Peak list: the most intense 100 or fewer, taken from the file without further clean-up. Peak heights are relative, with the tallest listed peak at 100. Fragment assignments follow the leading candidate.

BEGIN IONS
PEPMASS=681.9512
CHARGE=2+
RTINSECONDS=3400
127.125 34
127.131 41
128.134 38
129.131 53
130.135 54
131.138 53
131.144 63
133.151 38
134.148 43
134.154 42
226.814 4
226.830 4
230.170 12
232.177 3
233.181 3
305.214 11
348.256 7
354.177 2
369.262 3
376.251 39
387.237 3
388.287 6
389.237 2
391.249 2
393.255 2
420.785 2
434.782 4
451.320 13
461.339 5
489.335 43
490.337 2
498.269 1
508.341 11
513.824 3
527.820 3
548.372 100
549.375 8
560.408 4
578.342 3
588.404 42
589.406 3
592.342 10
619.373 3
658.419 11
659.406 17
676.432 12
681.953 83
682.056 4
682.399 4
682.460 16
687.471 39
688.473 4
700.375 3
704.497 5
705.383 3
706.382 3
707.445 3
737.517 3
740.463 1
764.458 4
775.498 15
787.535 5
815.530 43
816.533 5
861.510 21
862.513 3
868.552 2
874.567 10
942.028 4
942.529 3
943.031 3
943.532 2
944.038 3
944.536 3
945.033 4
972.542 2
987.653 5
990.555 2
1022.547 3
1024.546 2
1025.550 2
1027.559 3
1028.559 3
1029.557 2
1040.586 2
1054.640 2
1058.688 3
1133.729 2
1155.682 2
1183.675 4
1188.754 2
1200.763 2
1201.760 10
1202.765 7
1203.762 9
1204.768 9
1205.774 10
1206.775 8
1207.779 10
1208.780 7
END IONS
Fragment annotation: 451.32 y_1+ +K[TMTpro]; 548.37 y_2+ +P; 676.43 y_3+ +Q; 775.50 y_4+ +V; 874.57 y_5+ +V; 987.65 y_6+ +I; 376.25 b_1+ +[TMTpro]-A; 489.34 b_2+ +I; 588.40 b_3+ +V; 687.47 b_4+ +V; 815.53 b_5+ +Q; 658.42 y_3-H2O+; 659.41 y_3-NH3+; 348.26 a_1+; 461.34 a_2+; 560.41 a_3+; 787.54 a_5+; 681.95 precursor++; 305.21 whole tag; 127.13 reporter; 127.13 reporter; 128.13 reporter; 129.13 reporter; 130.14 reporter; 131.14 reporter; 131.14 reporter; 133.15 reporter; 134.15 reporter; 134.15 reporter; 490.34 b_2+ iso1; 549.38 y_2+ iso1; 589.41 b_3+ iso1; 682.46 precursor++ iso1; 688.47 b_4+ iso1; 816.53 b_5+ iso1
Top candidate: [TMTpro]-AIVVQPK[TMTpro]
P(correct): 0.85
Next best: [TMTpro]-ALVVQPK[TMTpro] - 0.10
Mass alone cannot separate the I and L versions.
Precursor error: -1.0 ppm
Explained intensity: 79%
Bond coverage: 6 of 6
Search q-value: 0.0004
Precursor neutral mass: 1361.888 Da
Residues the ladder does not order: none
Further peaks fit a co-eluting peptide: [TMTpro]-K[TMTpro]MWEPGAQGK[TMTpro] (3+, m/z 682.07): 508.34 y_2+; 764.46 y_5+; 861.51 y_6+; 868.55 b_2+; 990.56 y_7+; 1054.64 b_3+; 1183.68 b_4+

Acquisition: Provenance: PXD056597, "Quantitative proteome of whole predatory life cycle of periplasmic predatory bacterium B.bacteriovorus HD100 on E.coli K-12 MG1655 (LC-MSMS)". Source species: Bdellovibrio bacteriovorus HD100. Experimental condition: strain: HD100 and K-12 MG1655; material: cell pellet; genotype: wild type; medium: Ca/HEPES buffer. Digestion: trypsin. Note that the instrument was Orbitrap Fusion Lumos.